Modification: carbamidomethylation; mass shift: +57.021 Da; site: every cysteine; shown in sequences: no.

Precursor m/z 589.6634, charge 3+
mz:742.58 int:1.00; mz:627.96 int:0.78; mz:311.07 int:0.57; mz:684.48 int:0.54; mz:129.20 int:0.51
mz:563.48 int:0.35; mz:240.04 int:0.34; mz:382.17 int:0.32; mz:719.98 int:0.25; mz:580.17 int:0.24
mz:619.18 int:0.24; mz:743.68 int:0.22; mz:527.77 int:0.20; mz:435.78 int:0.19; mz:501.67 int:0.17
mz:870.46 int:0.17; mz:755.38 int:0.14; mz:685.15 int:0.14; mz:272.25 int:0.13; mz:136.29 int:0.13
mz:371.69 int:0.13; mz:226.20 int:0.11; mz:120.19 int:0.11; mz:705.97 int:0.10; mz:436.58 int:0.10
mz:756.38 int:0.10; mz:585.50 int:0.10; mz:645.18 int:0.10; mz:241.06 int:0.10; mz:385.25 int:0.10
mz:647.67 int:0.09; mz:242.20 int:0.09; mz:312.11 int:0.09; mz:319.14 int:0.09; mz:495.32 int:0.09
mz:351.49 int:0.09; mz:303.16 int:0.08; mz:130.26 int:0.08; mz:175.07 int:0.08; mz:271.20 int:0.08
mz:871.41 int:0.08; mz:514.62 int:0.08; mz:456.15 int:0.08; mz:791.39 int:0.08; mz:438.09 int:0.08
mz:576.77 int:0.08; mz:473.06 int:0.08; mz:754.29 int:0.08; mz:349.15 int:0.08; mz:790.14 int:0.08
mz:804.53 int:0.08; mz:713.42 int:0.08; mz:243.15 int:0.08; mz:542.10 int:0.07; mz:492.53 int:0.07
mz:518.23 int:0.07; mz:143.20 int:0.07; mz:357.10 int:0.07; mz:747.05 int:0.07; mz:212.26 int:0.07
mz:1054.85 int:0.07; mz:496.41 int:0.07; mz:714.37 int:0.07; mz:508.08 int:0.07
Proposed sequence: EQAAIEAALKPQGVSVR, probability 0.99
Mods: none
Chemical formula: C76H131N23O25
Theoretical neutral mass: 1765.9686 Da
Mass error: -0.2 ppm
Intensity explained: 56%
Cleavages seen: 11 of 16
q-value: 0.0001
Residues whose order the peaks leave open: E1-Q2, Q12-V16
Explained peaks: y7 = 742.58, y12(2+) = 627.96, b3-18 = 311.07, y13(2+) = 684.48, y11(2+) = 563.48, b2-18 = 240.04, b4-18 = 382.17, y14(2+) = 719.98, y7 13C = 743.68, y10(2+) = 527.77, y8(2+) = 435.78, y8 = 870.46, y15(2+) = 755.38, y7(2+) = 371.69, y6 = 645.18, b5-18 = 495.32, y1 = 175.07, y8 13C = 871.41, b7 = 713.42, y9(2+) = 492.53, y10 = 1054.85

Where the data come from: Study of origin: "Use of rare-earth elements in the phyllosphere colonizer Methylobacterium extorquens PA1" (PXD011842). Organism(s): Methylorubrum extorquens PA1. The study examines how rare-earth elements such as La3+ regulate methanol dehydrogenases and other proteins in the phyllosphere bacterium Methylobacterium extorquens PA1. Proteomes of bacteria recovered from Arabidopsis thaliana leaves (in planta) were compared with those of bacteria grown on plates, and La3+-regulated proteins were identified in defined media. Conditions of this sample: strain: PA1; material: bacterial cells; setting: in planta (Arabidopsis thaliana phyllosphere). Enzymatic digestion was performed using trypsin. Fragmentation was carried out by HCD, with Orbitrap Fusion as the instrument. Fragment tolerance: 0.5 m/z.